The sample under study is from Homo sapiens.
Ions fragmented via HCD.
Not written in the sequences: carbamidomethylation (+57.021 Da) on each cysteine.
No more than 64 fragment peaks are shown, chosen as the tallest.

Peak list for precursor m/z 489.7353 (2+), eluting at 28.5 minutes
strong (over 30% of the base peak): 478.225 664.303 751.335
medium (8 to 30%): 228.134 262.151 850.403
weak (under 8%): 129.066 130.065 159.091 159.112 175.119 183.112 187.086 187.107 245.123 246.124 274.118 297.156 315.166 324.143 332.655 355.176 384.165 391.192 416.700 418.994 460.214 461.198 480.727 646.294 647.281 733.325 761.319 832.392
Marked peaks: 175.12 (y1 +R), 262.15 (y2 +S), 391.19 (y3 +E), 478.23 (y4 +S), 664.30 (y5 +W), 332.66 (y5^2), 751.34 (y6 +S), 850.40 (y7 +V), 129.07 (b2 +GA), 228.13 (b3 +V), 315.17 (b4 +S), 245.12 (y2-17), 460.21 (y4-18), 461.20 (y4-17), 646.29 (y5-18), 647.28 (y5-17), 324.14 (y5-17^2), 733.33 (y6-18), 832.39 (y7-18), 416.70 (y7-18^2), 297.16 (b4-18), 480.73 (precursor-18^2), 159.11 (internal-VS-28), 187.11 (internal-VS), 246.12 (internal-SW-28), 274.12 (internal-SW), 159.09 (immonium W)
Best candidate: GAVSWSESR
ID confidence: 0.99
Mods: none
Formula: C41H63N13O15
Monoisotopic mass: 977.4567 Da
Intensity explained: 94%
Protein: Zinc finger protein 219 (ZNF219, Q9P2Y4)
Neutral mass: 977.456 Da
Order not fixed by the main ion series: G1-A2